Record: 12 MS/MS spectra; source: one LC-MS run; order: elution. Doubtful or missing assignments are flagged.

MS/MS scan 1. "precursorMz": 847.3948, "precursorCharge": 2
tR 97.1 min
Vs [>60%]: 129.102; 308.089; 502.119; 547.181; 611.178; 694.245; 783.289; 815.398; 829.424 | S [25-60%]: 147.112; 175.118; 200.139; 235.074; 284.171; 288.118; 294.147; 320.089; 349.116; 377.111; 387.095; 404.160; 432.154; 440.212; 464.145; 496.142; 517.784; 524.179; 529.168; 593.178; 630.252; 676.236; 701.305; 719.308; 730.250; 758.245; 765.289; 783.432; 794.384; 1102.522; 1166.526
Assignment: KNEGVVEFASHSDM(ox)K (confidence 60%); ILNRTGC(cam)C(cam)PVC(cam)TDK (confidence 10%); something unlisted (confidence 30%)
The fragments do not clearly separate these candidates.
Measured neutral mass: 1692.775 Da
What each peak is, taking the likeliest candidate: 147.112 (y1), 294.147 (y2), 1166.526 (y10), 129.102 (y1-H2O), 1102.522 (y10-CH4SO), 815.398 (precursor-CH4SO^2)

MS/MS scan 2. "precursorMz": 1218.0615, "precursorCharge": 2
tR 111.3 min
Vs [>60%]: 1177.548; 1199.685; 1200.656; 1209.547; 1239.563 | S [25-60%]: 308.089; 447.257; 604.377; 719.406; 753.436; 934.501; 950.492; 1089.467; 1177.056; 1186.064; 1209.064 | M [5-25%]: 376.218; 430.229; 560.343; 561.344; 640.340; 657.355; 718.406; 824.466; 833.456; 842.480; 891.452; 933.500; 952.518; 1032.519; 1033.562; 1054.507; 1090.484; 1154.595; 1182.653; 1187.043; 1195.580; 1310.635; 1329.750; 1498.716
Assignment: QKFEEM(ox)QSTAGQYGDDLRSTK (confidence 90%)
Monoisotopic mass: 2434.1071 Da
Protein: Keratin 4 (krt4, F1QK60)
Measured neutral mass: 2434.108 Da
What each peak is: 604.377 (y5), 719.406 (y6), 891.452 (y8), 1054.507 (y9), 1310.635 (y12), 1498.716 (y14), 1186.064 (precursor-CH4SO^2), 1209.064 (precursor-H2O^2), 1209.547 (precursor-NH3^2)

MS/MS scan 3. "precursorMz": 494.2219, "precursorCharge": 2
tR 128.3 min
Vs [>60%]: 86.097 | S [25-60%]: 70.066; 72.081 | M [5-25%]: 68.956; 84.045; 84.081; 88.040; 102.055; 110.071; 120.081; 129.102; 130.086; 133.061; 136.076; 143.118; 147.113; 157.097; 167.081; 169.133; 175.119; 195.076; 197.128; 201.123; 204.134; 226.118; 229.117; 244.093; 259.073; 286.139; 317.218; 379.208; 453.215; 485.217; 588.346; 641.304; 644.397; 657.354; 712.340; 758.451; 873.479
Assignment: QM(ox)AFDFGR (confidence 90%)
Monoisotopic mass: 986.4280 Da
Protein: Clathrin coat assembly protein AP180 isoform X1 (snap91a, A0A8N7T6A8)
Measured neutral mass: 986.429 Da
What each peak is: 175.119 (y1), 379.208 (y3), 641.304 (y5), 712.340 (y6), 259.073 (b2-NH3), 485.217 (precursor-H2O^2), 84.045 (Imm-Q-NH3), 88.040 (Imm-D), 120.081 (Imm-F)

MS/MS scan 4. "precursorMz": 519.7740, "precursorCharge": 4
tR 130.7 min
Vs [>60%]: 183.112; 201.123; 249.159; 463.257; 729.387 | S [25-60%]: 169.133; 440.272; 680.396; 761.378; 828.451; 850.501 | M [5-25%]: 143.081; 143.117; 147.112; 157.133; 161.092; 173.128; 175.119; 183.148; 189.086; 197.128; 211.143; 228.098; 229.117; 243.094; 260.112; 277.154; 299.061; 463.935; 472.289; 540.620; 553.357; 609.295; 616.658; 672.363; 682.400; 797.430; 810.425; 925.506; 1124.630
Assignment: EVDLDDHKLTLDELHRK (confidence 99%)
Monoisotopic mass: 2075.0647 Da
Protein: Sodium/potassium-transporting ATPase subunit alpha (atp1a1a.4, Q90X33)
Measured neutral mass: 2075.067 Da
What each peak is: 147.112 (y1), 440.272 (y3), 553.357 (y4), 682.400 (y5), 797.430 (y6), 1124.630 (y9), 463.935 (y11^3), 810.425 (y13^2), 540.620 (y13^3), 616.658 (y15^3), 229.117 (b2), 201.123 (a2)
Probably co-isolated: IPVGPETLGR (2+, m/z 519.80): 175.119 (y1), 211.143 (b2), 672.363 (y6), 729.387 (y7), 828.451 (y8), 925.506 (y9)

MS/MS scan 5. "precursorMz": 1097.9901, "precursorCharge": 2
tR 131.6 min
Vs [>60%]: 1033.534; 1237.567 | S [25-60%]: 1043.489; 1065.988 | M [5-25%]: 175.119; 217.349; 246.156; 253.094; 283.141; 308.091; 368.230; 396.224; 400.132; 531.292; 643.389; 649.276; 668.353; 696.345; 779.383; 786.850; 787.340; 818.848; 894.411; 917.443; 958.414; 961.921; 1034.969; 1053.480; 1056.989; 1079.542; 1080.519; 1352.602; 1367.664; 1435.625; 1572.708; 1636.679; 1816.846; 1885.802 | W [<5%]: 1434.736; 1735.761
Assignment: GPQLYHM(ox)DPSGTFVQC(cam)DAR (confidence 99%)
Monoisotopic mass: 2193.9572 Da
Protein: Proteasome subunit alpha type (psma5, Q6TGV6)
Measured neutral mass: 2193.966 Da
What each peak is: 175.119 (y1), 246.156 (y2), 649.276 (y5), 1053.480 (y9), 1237.567 (y11), 1352.602 (y12), 1636.679 (y14), 818.848 (y14^2), 283.141 (b3), 396.224 (b4), 696.345 (b6), 958.414 (b8), 1435.625 (y13-CH4SO), 786.850 (y14-CH4SO^2), 1735.761 (y15-CH4SO), 779.383 (b7-CH4SO), 894.411 (b8-CH4SO), 368.230 (a4), 668.353 (a6), 1065.988 (precursor-CH4SO^2), 400.132 (int HM(ox)D)

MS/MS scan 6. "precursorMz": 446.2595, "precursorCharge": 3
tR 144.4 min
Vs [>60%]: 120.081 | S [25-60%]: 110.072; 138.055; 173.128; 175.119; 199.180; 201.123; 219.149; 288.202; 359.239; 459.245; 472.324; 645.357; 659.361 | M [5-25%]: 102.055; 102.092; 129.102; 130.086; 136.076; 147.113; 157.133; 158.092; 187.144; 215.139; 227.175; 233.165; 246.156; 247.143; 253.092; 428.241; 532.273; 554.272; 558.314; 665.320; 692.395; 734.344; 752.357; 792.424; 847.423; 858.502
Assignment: LLDHGESILLAR (confidence 99%)
Monoisotopic mass: 1335.7510 Da
Protein: Microtubule-actin cross-linking factor 1 isoform X1 (macf1a, A0AB32T8N6)
Measured neutral mass: 1335.757 Da
What each peak is: 175.119 (y1), 246.156 (y2), 359.239 (y3), 472.324 (y4), 858.502 (y8), 227.175 (b2), 665.320 (b6), 752.357 (b7), 158.092 (y1-NH3), 734.344 (b7-H2O), 847.423 (b8-H2O), 199.180 (a2), 102.055 (Imm-E), 110.072 (Imm-H)

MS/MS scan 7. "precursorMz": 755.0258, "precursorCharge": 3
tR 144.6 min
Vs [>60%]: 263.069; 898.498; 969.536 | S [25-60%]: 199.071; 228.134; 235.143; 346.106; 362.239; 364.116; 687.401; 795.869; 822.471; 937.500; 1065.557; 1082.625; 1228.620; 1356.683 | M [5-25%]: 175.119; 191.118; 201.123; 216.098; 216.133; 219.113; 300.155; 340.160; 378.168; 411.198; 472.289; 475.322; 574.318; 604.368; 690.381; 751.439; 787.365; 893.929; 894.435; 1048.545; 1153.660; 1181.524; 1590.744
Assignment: M(ox)DTITNSQGAYQDAFEISKK (confidence 99%)
Monoisotopic mass: 2262.0474 Da
Protein: Tyrosine 3-monooxygenase/tryptophan 5-monooxygenase activation protein, theta polypeptide a (ywhaqa, Q7ZUM0)
Measured neutral mass: 2262.056 Da
What each peak is: 362.239 (y3), 475.322 (y4), 604.368 (y5), 751.439 (y6), 822.471 (y7), 937.500 (y8), 1065.557 (y9), 1228.620 (y10), 1356.683 (y12), 893.929 (y16^2), 263.069 (b2), 364.116 (b3), 1048.545 (y9-NH3), 199.071 (b2-CH4SO), 346.106 (b3-H2O), 191.118 (int AF-CO), 201.123 (int IS), 216.098 (int TN), 216.133 (int SK), 219.113 (int AF), 894.435 (y16^2 13C)
Probably co-isolated: TAGGAAIAPPTSLVER (2+, m/z 755.92): 175.119 (y1), 898.498 (y8), 969.536 (y9), 1082.625 (y10), 1153.660 (y11)

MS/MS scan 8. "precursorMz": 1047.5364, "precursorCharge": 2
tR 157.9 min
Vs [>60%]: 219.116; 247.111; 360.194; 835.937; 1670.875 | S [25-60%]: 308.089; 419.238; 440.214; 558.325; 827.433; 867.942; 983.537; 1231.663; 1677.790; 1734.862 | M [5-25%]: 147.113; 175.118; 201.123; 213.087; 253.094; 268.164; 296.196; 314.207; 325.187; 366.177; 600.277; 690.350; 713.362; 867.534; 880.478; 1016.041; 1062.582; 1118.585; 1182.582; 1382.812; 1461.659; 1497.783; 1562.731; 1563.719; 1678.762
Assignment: M(ox)VIPGGIDIHTHLQM(ox)PFR (confidence 90%)
Monoisotopic mass: 2093.0550 Da
Protein: Dihydropyrimidinase-related protein 3 (dpysl3, Q52PJ5)
Measured neutral mass: 2093.058 Da
What each peak is: 175.118 (y1), 419.238 (y3), 1182.582 (y9), 1734.862 (y15), 867.942 (y15^2), 247.111 (b2), 360.194 (b3), 880.478 (y7-CH4SO), 1118.585 (y9-CH4SO), 1231.663 (y10-CH4SO), 1670.875 (y15-CH4SO), 835.937 (y15-CH4SO^2), 296.196 (b3-CH4SO), 219.116 (a2), 268.164 (int IPG), 325.187 (int IPGG), 366.177 (int DIH), 440.214 (int PGGID)

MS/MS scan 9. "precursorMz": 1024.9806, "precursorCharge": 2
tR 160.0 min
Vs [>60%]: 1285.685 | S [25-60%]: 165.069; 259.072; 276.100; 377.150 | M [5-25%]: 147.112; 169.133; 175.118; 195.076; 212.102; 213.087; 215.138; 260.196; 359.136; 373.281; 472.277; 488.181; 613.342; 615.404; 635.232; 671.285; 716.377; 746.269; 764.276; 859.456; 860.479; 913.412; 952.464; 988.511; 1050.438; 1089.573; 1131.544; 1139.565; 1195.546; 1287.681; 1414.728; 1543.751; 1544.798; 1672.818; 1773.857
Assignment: M(ox)QTEEEPVTEEDLELIK (confidence 99%)
Monoisotopic mass: 2047.9507 Da
Protein: Syntaxin-12 (stx12l, A0ACD6B5F7)
Measured neutral mass: 2047.947 Da
What each peak is: 147.112 (y1), 260.196 (y2), 373.281 (y3), 615.404 (y5), 988.511 (y8), 1089.573 (y9), 1285.685 (y11), 1414.728 (y12), 1543.751 (y13), 1672.818 (y14), 1773.857 (y15), 276.100 (b2), 377.150 (b3), 635.232 (b5), 764.276 (b6), 212.102 (b2-CH4SO), 259.072 (b2-NH3), 359.136 (b3-H2O), 488.181 (b4-H2O), 746.269 (b6-H2O), 671.285 (int PVTEED)

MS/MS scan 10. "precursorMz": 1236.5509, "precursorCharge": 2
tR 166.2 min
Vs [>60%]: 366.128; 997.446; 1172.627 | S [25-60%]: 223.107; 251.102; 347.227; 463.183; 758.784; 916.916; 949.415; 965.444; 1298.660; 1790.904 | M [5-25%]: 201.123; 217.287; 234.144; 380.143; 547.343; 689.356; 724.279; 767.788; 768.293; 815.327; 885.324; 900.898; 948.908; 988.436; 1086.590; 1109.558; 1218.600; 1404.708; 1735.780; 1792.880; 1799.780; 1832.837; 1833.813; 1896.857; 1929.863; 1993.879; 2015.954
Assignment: SYDIPPPSM(ox)DEDHDFYSIISK (confidence 90%)
Monoisotopic mass: 2471.0839 Da
Protein: Phosphoglycerate mutase (pgam1a, Q7SZR4)
Measured neutral mass: 2471.087 Da
What each peak is: 234.144 (y2), 347.227 (y3), 547.343 (y5), 1109.558 (y9), 1799.780 (y15), 948.908 (y16^2), 1993.879 (y17), 997.446 (y17^2), 251.102 (b2), 366.128 (b3), 1735.780 (y15-CH4SO), 1832.837 (y16-CH4SO), 916.916 (y16-CH4SO^2), 965.444 (y17-CH4SO^2), 988.436 (y17-H2O^2), 223.107 (a2), 201.123 (int SI), 949.415 (y16^2 13C)

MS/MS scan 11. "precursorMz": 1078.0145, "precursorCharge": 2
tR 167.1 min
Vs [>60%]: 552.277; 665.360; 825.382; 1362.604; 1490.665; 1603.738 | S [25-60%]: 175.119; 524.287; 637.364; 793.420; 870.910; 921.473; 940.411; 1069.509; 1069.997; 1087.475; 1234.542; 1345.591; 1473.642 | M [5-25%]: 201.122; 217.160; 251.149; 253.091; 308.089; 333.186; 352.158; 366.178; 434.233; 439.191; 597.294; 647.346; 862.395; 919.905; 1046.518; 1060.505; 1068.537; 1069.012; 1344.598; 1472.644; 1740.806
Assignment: ISVDHLQQFFDNNYTSAR (confidence 99%)
Monoisotopic mass: 2154.0130 Da
Protein: Ubiquinol-cytochrome c reductase core protein 2a (uqcrc2a, F1QJE0)
Measured neutral mass: 2154.014 Da
What each peak is: 175.119 (y1), 333.186 (y3), 434.233 (y4), 597.294 (y5), 825.382 (y7), 940.411 (y8), 1087.475 (y9), 1234.542 (y10), 1362.604 (y11), 1490.665 (y12), 1603.738 (y13), 1740.806 (y14), 870.910 (y14^2), 201.122 (b2), 552.277 (b5), 665.360 (b6), 793.420 (b7), 921.473 (b8), 1068.537 (b9), 1344.598 (y11-H2O), 1345.591 (y11-NH3), 1472.644 (y12-H2O), 1473.642 (y12-NH3), 862.395 (y14-NH3^2), 919.905 (y15-NH3^2), 647.346 (b6-H2O), 637.364 (a6), 1069.012 (precursor-H2O^2), 1069.509 (precursor-NH3^2), 251.149 (int HL), 253.091 (int DH), 352.158 (int VDH), 366.178 (int DHL), 439.191 (int SVDH)

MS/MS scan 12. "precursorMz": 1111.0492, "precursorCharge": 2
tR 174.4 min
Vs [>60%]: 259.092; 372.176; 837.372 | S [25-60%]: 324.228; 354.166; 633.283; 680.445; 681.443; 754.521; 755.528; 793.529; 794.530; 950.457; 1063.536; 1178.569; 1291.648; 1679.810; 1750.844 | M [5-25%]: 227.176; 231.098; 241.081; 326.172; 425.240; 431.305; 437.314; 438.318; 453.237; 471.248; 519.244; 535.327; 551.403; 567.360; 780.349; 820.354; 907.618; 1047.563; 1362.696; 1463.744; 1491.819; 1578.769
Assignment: EELVATDTAIDILGFNNEEK (confidence 99%)
Monoisotopic mass: 2220.0798 Da
Measured neutral mass: 2220.084 Da
What each peak is: 519.244 (y4), 633.283 (y5), 780.349 (y6), 837.372 (y7), 950.457 (y8), 1063.536 (y9), 1178.569 (y10), 1291.648 (y11), 1362.696 (y12), 1463.744 (y13), 1578.769 (y14), 1679.810 (y15), 1750.844 (y16), 259.092 (b2), 372.176 (b3), 471.248 (b4), 820.354 (y7-NH3), 241.081 (b2-H2O), 354.166 (b3-H2O), 453.237 (b4-H2O), 231.098 (a2), 227.176 (int IL)

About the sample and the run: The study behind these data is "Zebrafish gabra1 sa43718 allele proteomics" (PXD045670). The sample was obtained from Danio rerio. The sample: material: whole brain homogenate. Digested with trypsin. Spectrometer: Q Exactive.